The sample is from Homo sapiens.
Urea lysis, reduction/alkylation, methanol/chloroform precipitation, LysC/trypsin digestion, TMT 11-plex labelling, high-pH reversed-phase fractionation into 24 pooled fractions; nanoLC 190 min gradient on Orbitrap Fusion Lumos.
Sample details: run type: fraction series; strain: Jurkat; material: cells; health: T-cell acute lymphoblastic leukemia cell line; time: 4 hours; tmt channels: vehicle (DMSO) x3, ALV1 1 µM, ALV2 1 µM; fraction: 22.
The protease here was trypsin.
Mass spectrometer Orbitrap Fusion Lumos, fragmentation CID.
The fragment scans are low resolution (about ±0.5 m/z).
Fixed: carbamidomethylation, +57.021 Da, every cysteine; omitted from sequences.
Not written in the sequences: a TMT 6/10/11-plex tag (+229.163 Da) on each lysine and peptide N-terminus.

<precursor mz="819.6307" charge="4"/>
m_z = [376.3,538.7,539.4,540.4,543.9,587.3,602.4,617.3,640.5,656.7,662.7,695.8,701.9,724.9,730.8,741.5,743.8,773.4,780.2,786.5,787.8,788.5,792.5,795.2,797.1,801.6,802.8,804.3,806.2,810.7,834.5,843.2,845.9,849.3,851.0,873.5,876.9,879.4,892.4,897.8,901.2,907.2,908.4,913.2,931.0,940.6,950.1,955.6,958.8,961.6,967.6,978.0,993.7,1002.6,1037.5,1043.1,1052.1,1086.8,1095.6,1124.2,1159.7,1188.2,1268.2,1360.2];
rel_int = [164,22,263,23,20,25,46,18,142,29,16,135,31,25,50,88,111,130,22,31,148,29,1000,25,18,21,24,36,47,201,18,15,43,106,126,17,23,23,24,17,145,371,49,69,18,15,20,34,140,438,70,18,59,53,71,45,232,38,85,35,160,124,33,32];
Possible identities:
1) YCADQQPENHEVDTSVSGAGCTTYK: high
Mods: only the fixed ones | Error: +0.7 ppm | Matched intensity: 47% | Bonds covered: 11 of 24 | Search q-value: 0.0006 | Protein match: RAB7A-interacting MON1-CCZ1 complex subunit 1 (RIMOC1, A6NDU8) | Location: 224-248 | Taxon: Homo sapiens | Observed mass: 3274.494 Da | Order taken from the database: Y1-V12, D13-S15
Fragment annotation:
  376.3 y1
  539.4 y2
  540.4 y2 iso1
  543.9 y8(2+)
  640.5 y3
  741.5 y4
  788.5 y13(2+)
  792.5 b11-H2O(2+) or b20(3+)
  851.0 b12(2+)
  1002.6 b15(2+)
  1043.1 b16-H2O(2+)
  1052.1 b16(2+)
  1095.6 b17(2+)
  1124.2 b18(2+)
  1159.7 b19(2+)
  1188.2 b20(2+)
  1268.2 b21(2+)
  1360.2 b23-H2O(2+)